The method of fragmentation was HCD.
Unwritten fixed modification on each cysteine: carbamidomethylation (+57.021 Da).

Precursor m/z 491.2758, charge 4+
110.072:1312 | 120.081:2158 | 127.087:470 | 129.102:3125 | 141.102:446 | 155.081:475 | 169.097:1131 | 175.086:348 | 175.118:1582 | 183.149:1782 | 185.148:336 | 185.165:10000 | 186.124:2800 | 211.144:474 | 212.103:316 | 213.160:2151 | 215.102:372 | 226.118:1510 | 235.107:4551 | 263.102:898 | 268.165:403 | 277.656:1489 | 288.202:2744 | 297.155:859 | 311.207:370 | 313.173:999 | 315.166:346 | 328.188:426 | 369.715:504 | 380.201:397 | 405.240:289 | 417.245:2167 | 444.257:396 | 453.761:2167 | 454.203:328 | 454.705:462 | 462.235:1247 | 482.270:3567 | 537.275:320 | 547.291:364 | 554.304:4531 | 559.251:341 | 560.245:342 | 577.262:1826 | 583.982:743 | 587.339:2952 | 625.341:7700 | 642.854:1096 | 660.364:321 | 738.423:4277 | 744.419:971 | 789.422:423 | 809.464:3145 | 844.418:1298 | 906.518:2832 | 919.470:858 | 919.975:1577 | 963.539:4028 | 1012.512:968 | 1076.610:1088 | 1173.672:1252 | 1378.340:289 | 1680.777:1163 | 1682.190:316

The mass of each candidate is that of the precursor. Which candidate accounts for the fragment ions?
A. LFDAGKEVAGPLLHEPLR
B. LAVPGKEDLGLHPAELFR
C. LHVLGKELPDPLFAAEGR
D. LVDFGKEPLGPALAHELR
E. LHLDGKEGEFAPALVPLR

Selected: D, LVDFGKEPLGPALAHELR. Matched b and y ions: 4 for A, 2 for B, 1 for C, 24 for D and 3 for E.

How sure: 0.99
What each peak is:
185.165	a2
625.341	y5
235.107	int(DF-CO)
554.304	y4
738.423	y6
963.539	y9
482.270	y9++
809.464	y7
587.339	y11++
906.518	y8
186.124	int(GK)
288.202	y2
417.245	y3
453.761	y8++
120.081	immonium F
213.160	b2
183.149	int(PL-CO)
175.118	y1
226.118	int(GPA)
277.656	y4++
110.072	immonium H
1173.672	y11
462.235	int(FGKE)
169.097	int(PA)
642.854	y12-H2O++
1076.610	y10
313.173	y5++
744.419	y14++
263.102	int(DF)
297.155	int(GKE-H2O)
583.982	y16+++
369.715	y6++
155.081	int(GP)
211.144	int(PL)
127.087	int(GP-CO)
141.102	int(PA-CO)
328.188	b3
789.422	b7
268.165	int(PLG)
215.102	int(VD)
315.166	int(GKE)
660.364	b6
537.275	y4-NH3
405.240	y7++